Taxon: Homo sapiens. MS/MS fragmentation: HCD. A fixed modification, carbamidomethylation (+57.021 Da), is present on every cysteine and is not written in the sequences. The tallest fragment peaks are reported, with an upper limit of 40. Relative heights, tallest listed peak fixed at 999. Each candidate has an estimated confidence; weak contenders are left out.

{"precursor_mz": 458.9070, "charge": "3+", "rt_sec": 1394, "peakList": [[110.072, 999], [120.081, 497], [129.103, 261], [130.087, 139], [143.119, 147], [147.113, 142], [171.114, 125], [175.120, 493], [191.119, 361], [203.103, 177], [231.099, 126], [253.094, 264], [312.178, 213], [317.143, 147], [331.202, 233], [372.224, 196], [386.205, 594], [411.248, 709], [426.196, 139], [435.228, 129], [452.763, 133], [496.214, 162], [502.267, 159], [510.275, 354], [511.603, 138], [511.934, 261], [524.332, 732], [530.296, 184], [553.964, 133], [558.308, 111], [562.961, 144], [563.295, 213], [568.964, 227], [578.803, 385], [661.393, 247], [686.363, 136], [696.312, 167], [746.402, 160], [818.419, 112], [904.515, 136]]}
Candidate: AFHDGSVHIVHR
Probability correct: 0.99
PTMs: none | Intensity explained: 67% | Backbone bonds with an ion: 9 of 11 | Measured neutral mass: 1373.699 Da | Residues the ladder does not order: G5-V7
Peak annotations: {"imm H": 110.072, "imm F": 120.081, "y1": 175.120, "a2": 191.119, "internal-HD": 253.094, "y2": 312.178, "y5 2+": 331.202, "y6-NH3 2+": 372.224, "y10 3+": 386.205, "y3": 411.248, "b8 2+": 426.196, "y11 3+": 435.228, "y8 2+": 452.763, "y9 2+": 510.275, "y4": 524.332, "y10 2+": 578.803, "y5": 661.393, "b7-H2O": 696.312, "y8": 904.515}